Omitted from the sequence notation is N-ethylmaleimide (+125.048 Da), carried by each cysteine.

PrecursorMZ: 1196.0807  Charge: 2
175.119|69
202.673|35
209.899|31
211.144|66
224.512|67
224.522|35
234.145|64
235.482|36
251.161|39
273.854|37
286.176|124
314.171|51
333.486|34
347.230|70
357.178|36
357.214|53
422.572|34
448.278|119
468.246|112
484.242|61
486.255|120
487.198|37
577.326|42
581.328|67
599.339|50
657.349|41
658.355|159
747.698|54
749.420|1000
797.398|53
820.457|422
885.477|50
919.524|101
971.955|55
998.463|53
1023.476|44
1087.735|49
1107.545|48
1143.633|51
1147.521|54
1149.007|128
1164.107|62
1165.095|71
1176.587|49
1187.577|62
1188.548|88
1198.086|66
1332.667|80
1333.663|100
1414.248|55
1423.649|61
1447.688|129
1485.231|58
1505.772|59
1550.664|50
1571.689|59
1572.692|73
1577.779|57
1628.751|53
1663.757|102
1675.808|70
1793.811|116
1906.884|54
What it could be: {"SVVAEIESEDGCQVAPGFTLSK": "very high, 99%"}
Mods: only the fixed ones | Formula: C103H163N25O38S | Monoisotopic mass: 2390.1312 Da | Error: +6.6 ppm | Intensity explained: 54% | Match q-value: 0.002 | Protein: Kurtz arrestin (krz, Q9V393) | Location: 291-312 | Precursor neutral mass: 2390.147 Da
Peak labels: y2 234.145 | b3 286.176 | internal AEI 314.171 | y3 347.230 | b4 357.214 | y4 448.278 | b5-H2O 468.246 | b5 486.255 | b6-H2O 581.328 | b6 599.339 | y7 749.420 | b8-H2O 797.398 | y8 820.457 | y9 919.524 | y12 1332.667 | y12 isotope 1333.663 | y13 1447.688 | b14 1571.689 | b14 isotope 1572.692 | y15 1663.757

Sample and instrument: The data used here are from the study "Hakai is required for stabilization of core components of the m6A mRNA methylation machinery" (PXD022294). Source species: Drosophila melanogaster. Recorded for this sample: strain: S2R+; material: cells; silac mix: Hakai knockdown (heavy) vs lacZ control knockdown (light), forward. enzyme=trypsin. Peptides were fragmented with HCD and the spectra were recorded on Q Exactive Plus.